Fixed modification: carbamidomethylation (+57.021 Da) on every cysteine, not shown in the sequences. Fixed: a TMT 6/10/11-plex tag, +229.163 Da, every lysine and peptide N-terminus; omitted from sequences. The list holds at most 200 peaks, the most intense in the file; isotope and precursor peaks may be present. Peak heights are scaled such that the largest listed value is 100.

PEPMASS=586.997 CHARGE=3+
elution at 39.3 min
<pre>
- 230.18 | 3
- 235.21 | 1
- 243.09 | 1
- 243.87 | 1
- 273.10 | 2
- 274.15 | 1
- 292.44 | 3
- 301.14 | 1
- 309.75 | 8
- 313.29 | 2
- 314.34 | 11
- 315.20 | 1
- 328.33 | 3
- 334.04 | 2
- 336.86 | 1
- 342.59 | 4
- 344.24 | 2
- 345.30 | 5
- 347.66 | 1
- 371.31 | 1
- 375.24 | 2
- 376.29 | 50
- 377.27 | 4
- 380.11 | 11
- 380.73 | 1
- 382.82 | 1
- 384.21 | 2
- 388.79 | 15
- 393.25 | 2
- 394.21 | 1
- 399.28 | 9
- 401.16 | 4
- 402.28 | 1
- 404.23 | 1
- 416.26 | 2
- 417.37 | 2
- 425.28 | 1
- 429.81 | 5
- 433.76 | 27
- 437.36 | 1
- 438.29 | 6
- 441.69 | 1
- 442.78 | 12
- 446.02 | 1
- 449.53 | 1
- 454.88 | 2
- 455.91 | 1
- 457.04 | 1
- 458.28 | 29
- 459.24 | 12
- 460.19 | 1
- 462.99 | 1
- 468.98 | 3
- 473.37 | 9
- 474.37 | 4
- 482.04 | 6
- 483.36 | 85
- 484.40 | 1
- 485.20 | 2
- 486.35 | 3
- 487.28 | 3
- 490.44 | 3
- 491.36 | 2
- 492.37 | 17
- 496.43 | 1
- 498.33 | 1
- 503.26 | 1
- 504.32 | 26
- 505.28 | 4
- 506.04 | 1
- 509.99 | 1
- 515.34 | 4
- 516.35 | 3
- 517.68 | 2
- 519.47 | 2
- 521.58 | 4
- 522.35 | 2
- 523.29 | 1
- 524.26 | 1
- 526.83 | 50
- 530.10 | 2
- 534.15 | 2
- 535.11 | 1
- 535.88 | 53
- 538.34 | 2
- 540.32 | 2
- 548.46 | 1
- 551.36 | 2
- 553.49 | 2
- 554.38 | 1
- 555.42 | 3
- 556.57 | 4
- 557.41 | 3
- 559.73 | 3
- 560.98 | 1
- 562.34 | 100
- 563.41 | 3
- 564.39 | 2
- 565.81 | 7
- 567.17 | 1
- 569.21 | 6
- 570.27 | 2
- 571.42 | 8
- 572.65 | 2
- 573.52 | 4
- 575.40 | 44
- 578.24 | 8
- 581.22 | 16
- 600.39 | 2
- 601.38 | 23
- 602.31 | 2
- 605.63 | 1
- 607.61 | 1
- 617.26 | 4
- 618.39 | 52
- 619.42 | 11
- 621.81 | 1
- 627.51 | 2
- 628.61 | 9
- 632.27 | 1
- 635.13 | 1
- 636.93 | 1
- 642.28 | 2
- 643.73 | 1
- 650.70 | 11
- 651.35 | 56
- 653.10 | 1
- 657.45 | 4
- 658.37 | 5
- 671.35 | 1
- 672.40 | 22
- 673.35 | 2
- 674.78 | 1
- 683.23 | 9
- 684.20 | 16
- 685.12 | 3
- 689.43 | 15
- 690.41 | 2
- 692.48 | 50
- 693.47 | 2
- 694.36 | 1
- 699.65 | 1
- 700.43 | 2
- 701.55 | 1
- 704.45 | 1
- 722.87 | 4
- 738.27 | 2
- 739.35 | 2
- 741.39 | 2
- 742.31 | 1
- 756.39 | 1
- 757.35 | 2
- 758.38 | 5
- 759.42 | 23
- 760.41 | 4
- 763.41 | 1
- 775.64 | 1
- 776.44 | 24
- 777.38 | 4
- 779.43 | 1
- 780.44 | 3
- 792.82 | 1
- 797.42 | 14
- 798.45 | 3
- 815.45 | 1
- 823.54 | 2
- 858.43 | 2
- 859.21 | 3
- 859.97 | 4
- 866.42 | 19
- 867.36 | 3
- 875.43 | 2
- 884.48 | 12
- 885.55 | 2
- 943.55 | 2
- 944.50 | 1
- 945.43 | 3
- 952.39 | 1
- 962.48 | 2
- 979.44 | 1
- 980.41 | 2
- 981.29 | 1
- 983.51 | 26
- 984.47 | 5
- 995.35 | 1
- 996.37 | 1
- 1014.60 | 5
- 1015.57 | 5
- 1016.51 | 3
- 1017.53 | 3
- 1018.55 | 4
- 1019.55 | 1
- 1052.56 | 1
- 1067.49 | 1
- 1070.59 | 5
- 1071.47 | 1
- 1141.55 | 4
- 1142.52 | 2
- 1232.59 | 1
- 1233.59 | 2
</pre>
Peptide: NPNELSVSANQK, 0.98
Mods: only the fixed ones; Molecular formula: C69[13C]8H129N19[15N]2O25; Intensity explained: 63%; Backbone bonds with an ion: 9 of 11; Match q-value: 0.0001; Measured neutral mass: 1757.969 Da; Stretches of unproven order: N1-N3
Matched peaks:
376.29 → y1
377.27 → y1 isotope
388.79 → y5++
399.28 → b5++
433.76 → b6-H2O++
438.29 → y6++
442.78 → b6++
483.36 → b7-H2O++
486.35 → y2-H2O
492.37 → b7++
504.32 → y2
505.28 → y2 isotope
526.83 → b8-H2O++
535.88 → b8++
555.42 → b3
562.34 → b9-H2O++
581.22 → precursor-H2O+++
601.38 → y3-NH3
602.31 → y3-NH3 isotope
618.39 → y3
619.42 → y3 isotope
628.61 → b10++
672.40 → y4-NH3
673.35 → y4-NH3 isotope
684.20 → b4
685.12 → b4 isotope
689.43 → y4
690.41 → y4 isotope
692.48 → b11++
758.38 → y5-H2O
759.42 → y5-NH3
760.41 → y5-NH3 isotope
776.44 → y5
777.38 → y5 isotope
780.44 → b5-NH3
797.42 → b5
798.45 → b5 isotope
866.42 → b6-H2O
867.36 → b6-H2O isotope
884.48 → b6
885.55 → b6 isotope
983.51 → b7
984.47 → b7 isotope
1070.59 → b8
1071.47 → b8 isotope
1141.55 → b9
1142.52 → b9 isotope

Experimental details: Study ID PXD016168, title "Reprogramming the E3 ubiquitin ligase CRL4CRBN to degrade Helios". Taxonomy: Homo sapiens. Enzyme used for proteolysis: trypsin. These are CID spectra acquired on Orbitrap Fusion Lumos. MS2 resolution: low (0.5 m/z tolerance).